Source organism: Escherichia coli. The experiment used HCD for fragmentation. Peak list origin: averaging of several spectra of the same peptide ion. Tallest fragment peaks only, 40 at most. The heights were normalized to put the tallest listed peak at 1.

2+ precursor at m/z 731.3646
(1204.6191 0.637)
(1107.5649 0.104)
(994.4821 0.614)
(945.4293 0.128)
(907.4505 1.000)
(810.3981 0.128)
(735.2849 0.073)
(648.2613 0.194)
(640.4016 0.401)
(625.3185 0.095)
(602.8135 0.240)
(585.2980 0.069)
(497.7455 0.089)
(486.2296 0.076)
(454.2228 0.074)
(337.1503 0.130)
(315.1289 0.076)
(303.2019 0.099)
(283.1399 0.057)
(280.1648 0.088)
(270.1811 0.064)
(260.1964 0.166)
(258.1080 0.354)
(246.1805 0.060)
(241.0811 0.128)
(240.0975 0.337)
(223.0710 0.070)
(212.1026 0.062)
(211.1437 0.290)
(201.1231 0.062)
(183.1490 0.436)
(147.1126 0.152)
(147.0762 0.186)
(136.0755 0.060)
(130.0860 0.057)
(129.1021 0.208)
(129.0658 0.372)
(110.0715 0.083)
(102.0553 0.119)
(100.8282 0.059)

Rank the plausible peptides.
EQPLSPGQSYDIK, probability 99%

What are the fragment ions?
102.06 a1; 129.10 y1-H2O; 130.09 y1-NH3; 136.08 immonium Y; 147.11 y1; 183.15 int PL-CO; 201.12 int LS; 211.14 int PL; 240.10 b2-H2O; 241.08 b2-NH3; 258.11 b2; 260.20 y2; 283.14 int PGQ; 337.15 b3-H2O; 497.75 y9^2+; 602.81 y11^2+; 625.32 y5; 648.26 int PGQSYD; 810.40 y7; 907.45 y8; 994.48 y9; 1107.56 y10; 1204.62 y11